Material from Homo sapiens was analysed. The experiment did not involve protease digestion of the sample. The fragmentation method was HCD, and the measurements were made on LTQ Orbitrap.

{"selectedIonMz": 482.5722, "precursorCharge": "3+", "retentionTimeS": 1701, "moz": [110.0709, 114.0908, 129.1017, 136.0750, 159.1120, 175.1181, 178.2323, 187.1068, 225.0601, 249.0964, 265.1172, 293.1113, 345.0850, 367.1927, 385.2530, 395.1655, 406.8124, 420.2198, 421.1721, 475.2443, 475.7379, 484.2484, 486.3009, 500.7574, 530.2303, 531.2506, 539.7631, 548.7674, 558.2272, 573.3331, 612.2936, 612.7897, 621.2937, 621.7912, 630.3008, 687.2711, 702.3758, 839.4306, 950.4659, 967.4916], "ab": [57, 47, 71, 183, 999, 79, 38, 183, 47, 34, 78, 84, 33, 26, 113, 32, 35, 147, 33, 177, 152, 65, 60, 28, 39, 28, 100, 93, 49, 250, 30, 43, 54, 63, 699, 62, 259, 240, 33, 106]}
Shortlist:
1. SVYEQHESTPLR (confidence 99%)
Modifications: none | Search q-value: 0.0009 | Taxon: Homo sapiens | Measured neutral mass: 1444.695 Da | Residues the ladder does not order: S1-V2, P10-L11
Fragment ions:
imm. H	110.0709
imm. Y	136.0750
a2	159.1120
y1	175.1181
b2	187.1068
int(YE-CO)	265.1172
int(YE)	293.1113
y3	385.2530
int(EQH)	395.1655
y7++	420.2198
int(YEQ)	421.1721
y8-H2O++	475.2443
y8-NH3++	475.7379
y8++	484.2484
y4	486.3009
y9-H2O++	539.7631
y9++	548.7674
int(YEQH)	558.2272
y5	573.3331
y10-H2O++	621.2937
y10-NH3++	621.7912
y10++	630.3008
y6	702.3758
y7	839.4306
y8-NH3	950.4659
y8	967.4916